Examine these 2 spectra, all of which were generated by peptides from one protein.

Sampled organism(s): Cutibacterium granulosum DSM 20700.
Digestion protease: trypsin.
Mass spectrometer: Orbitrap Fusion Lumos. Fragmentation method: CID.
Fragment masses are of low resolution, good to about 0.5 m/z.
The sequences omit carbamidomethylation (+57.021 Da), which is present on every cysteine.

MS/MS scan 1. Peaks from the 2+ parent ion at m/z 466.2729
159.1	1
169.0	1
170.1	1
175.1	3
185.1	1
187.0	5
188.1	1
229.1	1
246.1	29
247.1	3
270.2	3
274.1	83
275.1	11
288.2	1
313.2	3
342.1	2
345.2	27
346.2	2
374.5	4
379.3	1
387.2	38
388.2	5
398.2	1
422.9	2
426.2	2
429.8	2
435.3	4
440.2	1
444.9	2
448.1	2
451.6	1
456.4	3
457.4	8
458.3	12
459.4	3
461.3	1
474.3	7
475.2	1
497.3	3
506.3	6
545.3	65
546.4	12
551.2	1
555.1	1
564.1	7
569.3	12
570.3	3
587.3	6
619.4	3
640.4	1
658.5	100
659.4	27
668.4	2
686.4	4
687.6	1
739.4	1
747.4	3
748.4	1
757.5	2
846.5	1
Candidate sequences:
1. SWISIVAR | 99%
What each peak is:
  175.1 y1
  246.1 y2 or a2
  274.1 b2
  345.2 y3
  387.2 b3
  388.2 b3 M+1
  457.4 precursor-H2O++
  458.3 y4
  459.4 y4 M+1
  474.3 b4
  475.2 b4 M+1
  545.3 y5
  546.4 y5 M+1
  569.3 b5-H2O
  587.3 b5
  658.5 y6
  659.4 y6 M+1
  686.4 b6
  687.6 b6 M+1

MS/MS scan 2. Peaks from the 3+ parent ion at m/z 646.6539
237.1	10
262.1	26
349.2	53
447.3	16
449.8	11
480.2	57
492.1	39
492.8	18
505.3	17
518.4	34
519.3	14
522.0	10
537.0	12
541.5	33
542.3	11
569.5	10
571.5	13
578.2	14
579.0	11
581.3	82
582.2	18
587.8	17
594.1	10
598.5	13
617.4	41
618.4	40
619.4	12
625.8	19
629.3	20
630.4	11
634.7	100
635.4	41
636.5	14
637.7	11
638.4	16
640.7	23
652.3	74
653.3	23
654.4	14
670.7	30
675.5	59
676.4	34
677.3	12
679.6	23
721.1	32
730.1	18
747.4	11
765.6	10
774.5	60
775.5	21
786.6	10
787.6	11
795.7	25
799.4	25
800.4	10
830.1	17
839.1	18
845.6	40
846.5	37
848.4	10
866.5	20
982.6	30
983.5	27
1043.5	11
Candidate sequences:
1. LASHTSAMTTATLATMSSR | 99%
What each peak is:
  262.1 y2
  349.2 y3
  480.2 y4
  537.0 b11++
  578.2 b12-H2O++
  581.3 y5
  582.2 y5 M+1
  587.8 b12++
  640.7 precursor-H2O+++
  652.3 y6
  653.3 y6 M+1
  679.6 b14++
  730.1 b15++
  747.4 y7-H2O
  765.6 y15++
  786.6 b16-H2O++
  795.7 b16++
  799.4 b8
  800.4 b8 M+1
  830.1 b17-H2O++
  839.1 b17++
  866.5 y8

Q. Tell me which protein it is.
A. PucR family transcriptional regulator (H641_00834, U1F348).

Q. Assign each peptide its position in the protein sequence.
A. LASHTSAMTTATLATMSSR (34-52), SWISIVAR (65-72).

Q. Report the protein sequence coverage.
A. Of 427 residues, they cover 27 (6%).